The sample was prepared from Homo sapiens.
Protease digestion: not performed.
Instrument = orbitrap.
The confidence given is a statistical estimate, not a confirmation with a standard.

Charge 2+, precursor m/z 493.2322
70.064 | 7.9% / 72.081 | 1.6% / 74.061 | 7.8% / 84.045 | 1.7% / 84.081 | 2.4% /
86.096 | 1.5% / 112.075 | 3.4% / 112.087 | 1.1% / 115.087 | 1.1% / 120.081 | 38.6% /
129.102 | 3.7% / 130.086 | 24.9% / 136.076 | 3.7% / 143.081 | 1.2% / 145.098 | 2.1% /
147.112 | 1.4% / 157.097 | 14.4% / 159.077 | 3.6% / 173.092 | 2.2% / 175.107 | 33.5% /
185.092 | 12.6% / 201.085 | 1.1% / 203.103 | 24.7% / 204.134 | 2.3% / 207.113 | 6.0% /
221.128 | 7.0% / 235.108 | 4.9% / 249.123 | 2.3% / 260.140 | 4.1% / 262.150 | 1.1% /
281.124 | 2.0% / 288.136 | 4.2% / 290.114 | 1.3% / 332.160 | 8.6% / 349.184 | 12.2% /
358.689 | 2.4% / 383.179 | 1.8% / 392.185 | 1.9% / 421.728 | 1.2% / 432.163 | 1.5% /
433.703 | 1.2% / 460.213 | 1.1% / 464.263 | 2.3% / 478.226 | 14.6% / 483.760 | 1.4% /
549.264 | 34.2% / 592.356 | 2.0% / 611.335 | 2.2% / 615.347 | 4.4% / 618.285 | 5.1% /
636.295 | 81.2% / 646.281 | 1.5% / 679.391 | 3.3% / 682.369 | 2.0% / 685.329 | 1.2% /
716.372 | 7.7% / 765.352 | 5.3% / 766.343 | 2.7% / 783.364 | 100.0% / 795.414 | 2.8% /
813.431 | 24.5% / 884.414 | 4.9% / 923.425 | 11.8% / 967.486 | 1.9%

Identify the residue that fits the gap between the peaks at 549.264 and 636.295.
Observed difference: 87.031. Matching residue: serine (S). Residue mass: 87.032.

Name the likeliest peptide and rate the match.
TTFSAESSR
Estimated probability: 99%

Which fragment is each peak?
y2 262.150, y3 349.184, y4 478.226, y5 549.264, y6 636.295, y7 783.364, y7(2+) 392.185, y8 884.414, b2 203.103, y4-H2O 460.213, y6-H2O 618.285, y7-H2O 765.352, y7-NH3 766.343, y7-H2O(2+) 383.179, y8-H2O(2+) 433.703, b2-H2O 185.092, b3-H2O 332.160, a1 74.061, a2 175.107, internal-SA 159.077, internal-AE-CO 173.092, internal-AE 201.085, internal-FS-CO 207.113, internal-TF-CO 221.128, internal-FS 235.108, internal-TF 249.123, Imm-E-H2O 84.045, Imm-R-NH3 112.087, Imm-F 120.081

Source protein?
Dedicator of cytokinesis protein 7 (DOCK7, Q96N67), residues 1318 to 1326.

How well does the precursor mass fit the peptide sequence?
Theoretical m/z = 493.2329, thus error = -1.4 ppm.

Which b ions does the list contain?
b2.